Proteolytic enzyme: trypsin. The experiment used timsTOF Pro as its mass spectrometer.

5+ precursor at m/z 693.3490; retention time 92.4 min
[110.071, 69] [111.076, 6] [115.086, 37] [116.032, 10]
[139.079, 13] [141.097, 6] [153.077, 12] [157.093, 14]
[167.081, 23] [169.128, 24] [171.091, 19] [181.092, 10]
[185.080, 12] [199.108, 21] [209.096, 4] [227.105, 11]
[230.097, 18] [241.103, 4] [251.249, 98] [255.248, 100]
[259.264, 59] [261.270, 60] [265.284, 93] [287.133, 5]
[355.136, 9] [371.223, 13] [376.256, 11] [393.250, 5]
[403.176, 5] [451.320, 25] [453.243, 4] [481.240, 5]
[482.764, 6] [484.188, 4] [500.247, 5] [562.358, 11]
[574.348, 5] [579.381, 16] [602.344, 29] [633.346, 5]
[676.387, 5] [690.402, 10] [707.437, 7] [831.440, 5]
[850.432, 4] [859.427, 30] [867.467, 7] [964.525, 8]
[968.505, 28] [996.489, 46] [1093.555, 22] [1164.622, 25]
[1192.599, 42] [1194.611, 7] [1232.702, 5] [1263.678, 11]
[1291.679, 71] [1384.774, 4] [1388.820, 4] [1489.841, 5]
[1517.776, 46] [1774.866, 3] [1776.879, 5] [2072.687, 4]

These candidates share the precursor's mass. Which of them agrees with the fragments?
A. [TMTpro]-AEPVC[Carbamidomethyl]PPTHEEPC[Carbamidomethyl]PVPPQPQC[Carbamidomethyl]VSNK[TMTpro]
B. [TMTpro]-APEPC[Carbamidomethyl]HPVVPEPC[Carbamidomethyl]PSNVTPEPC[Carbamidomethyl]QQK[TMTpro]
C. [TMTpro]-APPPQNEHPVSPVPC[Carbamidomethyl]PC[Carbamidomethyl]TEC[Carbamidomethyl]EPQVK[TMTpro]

B. Number of matched b and y ions: 3 for A, 15 for B and 2 for C.

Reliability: probable
Fragment assignments:
ion	m/z
b9	1291.679
immonium H	110.071
b11	1517.776
b6	996.489
b8	1192.599
b5	859.427
b3	602.344
a8	1164.622
y1	451.320
b7	1093.555
y2	579.381
a9	1263.678
b1	376.256
y2-NH3	562.358
y3-NH3	690.402
y5	964.525
y4	867.467
y3	707.437
y5²⁺	482.764
immonium H M+1	111.076
PVVP internal	393.250
a5	831.440
a3	574.348
PEPC[Carbamidomethyl] internal	484.188
y4-NH3	850.432
b13	1774.866